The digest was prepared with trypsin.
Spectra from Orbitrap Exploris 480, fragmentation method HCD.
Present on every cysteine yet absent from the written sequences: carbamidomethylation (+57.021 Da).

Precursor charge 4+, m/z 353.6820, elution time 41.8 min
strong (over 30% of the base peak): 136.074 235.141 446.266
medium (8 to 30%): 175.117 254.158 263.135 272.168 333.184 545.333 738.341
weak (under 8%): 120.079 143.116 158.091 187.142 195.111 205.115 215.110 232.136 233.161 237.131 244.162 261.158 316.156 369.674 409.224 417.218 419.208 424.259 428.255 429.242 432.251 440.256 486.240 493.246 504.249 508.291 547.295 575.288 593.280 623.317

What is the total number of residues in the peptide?
Residue count: 12.

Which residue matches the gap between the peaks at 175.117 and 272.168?
A difference of 97.051 is observed; it matches proline (P), residue mass 97.053.

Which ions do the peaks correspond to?
175.117 is y_1 | 272.168 is y_2 | 409.224 is y_3 | 205.115 is y_3++ | 508.291 is y_4 | 623.317 is y_5 | 738.341 is y_6 | 369.674 is y_6++ | 419.208 is y_7++ | 254.158 is b_2 | 417.218 is b_3 | 504.249 is b_4 | 575.288 is b_5 | 158.091 is y_1-NH3 | 237.131 is b_2-NH3 | 486.240 is b_4-H2O | 547.295 is a_5 | 136.074 is imm. Y

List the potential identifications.
RPYSAVDDVHPR (confidence 99%)

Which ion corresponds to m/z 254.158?
m/z 254.158 is identified as b_2, representing the first 2 residues (RP), charge 1+.

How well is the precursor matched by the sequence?
The mass error is -1.1 ppm, as the calculated m/z is 353.6824.